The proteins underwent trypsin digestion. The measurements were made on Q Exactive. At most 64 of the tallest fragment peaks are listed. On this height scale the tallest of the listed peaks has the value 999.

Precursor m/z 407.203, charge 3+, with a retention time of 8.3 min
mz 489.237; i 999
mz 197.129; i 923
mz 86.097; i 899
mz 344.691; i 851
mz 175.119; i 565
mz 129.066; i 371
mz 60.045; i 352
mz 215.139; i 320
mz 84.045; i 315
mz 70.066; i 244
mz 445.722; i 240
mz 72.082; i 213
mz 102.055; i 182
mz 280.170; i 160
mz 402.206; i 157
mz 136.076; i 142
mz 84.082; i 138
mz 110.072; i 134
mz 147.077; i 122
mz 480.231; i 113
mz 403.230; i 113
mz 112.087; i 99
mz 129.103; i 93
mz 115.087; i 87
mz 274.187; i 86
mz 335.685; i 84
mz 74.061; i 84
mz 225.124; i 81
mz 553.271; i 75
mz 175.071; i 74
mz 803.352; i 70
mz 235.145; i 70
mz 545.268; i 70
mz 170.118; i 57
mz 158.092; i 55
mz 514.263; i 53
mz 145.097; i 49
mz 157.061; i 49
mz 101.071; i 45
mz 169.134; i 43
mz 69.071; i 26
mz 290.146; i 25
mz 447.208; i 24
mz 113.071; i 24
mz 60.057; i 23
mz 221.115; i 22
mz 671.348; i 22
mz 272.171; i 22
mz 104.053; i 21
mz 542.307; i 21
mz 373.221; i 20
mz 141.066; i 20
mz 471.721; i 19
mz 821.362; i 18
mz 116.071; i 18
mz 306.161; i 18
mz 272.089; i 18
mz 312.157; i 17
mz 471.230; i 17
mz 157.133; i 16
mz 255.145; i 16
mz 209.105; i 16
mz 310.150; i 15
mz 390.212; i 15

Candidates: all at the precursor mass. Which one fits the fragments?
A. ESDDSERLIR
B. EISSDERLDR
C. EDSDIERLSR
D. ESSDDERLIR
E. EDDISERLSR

It is B, EISSDERLDR. Matched ions (b and y): 1 for A, 8 for B, 1 for C, 1 for D and 1 for E.

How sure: 0.99
Labelled peaks:
- 60.045: imm(S)
- 84.045: imm(E-H2O)
- 86.097: imm(L/I)
- 102.055: a1
- 112.087: imm(R-NH3)
- 147.077: internal SS-CO
- 157.061: internal SS-H2O
- 158.092: y1-NH3
- 175.071: internal SS
- 175.119: y1
- 215.139: a2
- 225.124: b2-H2O
- 280.170: y4^2+
- 290.146: y2
- 312.157: b3-H2O
- 335.685: y5-H2O^2+
- 344.691: y5^2+
- 402.206: y6^2+
- 403.230: y3
- 445.722: y7^2+
- 480.231: y8-H2O^2+
- 489.237: y8^2+
- 514.263: internal DERL
- 542.307: y4-NH3
- 671.348: y5-NH3